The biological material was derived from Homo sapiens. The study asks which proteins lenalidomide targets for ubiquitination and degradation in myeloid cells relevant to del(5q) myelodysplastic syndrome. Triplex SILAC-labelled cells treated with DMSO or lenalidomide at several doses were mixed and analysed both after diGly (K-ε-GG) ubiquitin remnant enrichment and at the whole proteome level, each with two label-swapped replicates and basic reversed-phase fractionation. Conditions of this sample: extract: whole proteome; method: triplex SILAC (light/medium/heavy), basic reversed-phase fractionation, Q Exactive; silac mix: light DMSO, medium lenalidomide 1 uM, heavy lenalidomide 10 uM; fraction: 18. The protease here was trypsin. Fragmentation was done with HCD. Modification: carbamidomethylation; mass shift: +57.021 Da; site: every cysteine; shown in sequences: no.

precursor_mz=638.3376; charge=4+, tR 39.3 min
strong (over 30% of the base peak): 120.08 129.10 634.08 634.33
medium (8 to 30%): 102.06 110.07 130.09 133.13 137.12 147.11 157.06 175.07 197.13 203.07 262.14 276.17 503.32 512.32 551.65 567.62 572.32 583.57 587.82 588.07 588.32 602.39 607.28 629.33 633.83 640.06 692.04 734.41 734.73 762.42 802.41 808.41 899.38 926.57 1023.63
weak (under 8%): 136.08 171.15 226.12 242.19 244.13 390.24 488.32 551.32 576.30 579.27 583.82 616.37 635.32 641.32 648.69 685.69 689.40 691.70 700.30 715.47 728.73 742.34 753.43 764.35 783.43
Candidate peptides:
#1 SDFKEYEKEQDKPPNLVLKDK [0.99]
Monoisotopic mass: 2549.3013 Da; Matched intensity: 73%; Taxon: Homo sapiens; Residues the ladder does not order: S1-D2, Y6-E7, E9-D11, P14-N15
Interpreted peaks: 102.06 is Imm-E, 120.08 is Imm-F, 129.10 is y1-18, 130.09 is y1-17, 136.08 is Imm-Y, 147.11 is y1, 175.07 is a2, 203.07 is b2, 242.19 is internal-LK, 244.13 is y2-18, 262.14 is y2, 276.17 is internal-FK, 390.24 is y3, 503.32 is y4, 512.32 is y9^2+, 551.32 is y14^3+, 551.65 is y14^3+ iso1, 587.82 is y19^4+, 588.07 is y19^4+ iso1, 588.32 is y19^4+ iso2, 602.39 is y5, 607.28 is b5, 633.83 is precursor-18^4+, 634.08 is precursor-17^4+, 634.33 is precursor-17^4+ iso1, 648.69 is y16^3+, 689.40 is y12-17^2+, 691.70 is y17^3+, 700.30 is b11^2+, 715.47 is y6, 734.41 is y18^3+, 753.43 is y13-18^2+, 762.42 is y13^2+, 764.35 is b12^2+, 783.43 is y19^3+, 899.38 is b7, 926.57 is y8, 1023.63 is y9